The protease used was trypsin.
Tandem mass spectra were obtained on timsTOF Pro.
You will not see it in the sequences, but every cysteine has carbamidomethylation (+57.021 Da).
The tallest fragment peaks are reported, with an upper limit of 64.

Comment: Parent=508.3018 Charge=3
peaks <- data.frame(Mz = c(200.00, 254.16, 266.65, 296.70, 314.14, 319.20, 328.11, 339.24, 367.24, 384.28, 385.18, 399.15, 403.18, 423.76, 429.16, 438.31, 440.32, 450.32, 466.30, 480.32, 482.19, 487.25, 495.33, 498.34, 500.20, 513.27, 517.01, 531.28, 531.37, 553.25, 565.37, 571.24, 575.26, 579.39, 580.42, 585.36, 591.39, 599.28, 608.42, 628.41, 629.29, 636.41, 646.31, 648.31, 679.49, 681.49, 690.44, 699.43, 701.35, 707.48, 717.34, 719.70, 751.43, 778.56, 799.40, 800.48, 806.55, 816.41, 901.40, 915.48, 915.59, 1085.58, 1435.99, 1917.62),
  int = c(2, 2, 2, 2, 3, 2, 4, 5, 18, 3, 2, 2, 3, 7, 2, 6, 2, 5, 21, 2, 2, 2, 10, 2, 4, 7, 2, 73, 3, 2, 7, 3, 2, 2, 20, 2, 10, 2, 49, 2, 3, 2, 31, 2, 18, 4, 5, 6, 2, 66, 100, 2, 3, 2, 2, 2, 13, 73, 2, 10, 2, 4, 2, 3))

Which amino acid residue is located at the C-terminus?
K (lysine).

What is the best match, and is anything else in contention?
KIPVGLVVADPDTAK, 99%

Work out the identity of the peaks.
[(717.34, "y7"), (531.28, "y5"), (816.41, "y8"), (707.48, "b7"), (608.42, "b6"), (646.31, "y6"), (466.30, "internal PVGLV"), (580.42, "a6"), (367.24, "internal IPVG"), (679.49, "a7"), (806.55, "b8"), (915.48, "y9"), (591.39, "b6-NH3"), (495.33, "b5"), (513.27, "y5-H2O"), (565.37, "internal PVGLVV"), (438.31, "b4"), (339.24, "b3"), (328.11, "internal DPD"), (1085.58, "y11"), (385.18, "internal PDTA"), (778.56, "a8"), (429.16, "internal DPDT"), (399.15, "internal ADPD")]

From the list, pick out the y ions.
y5, y6, y7, y8, y9 and y11.

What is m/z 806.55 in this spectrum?
m/z 806.55: b8, the first 8 residues (KIPVGLVV), charge 1+.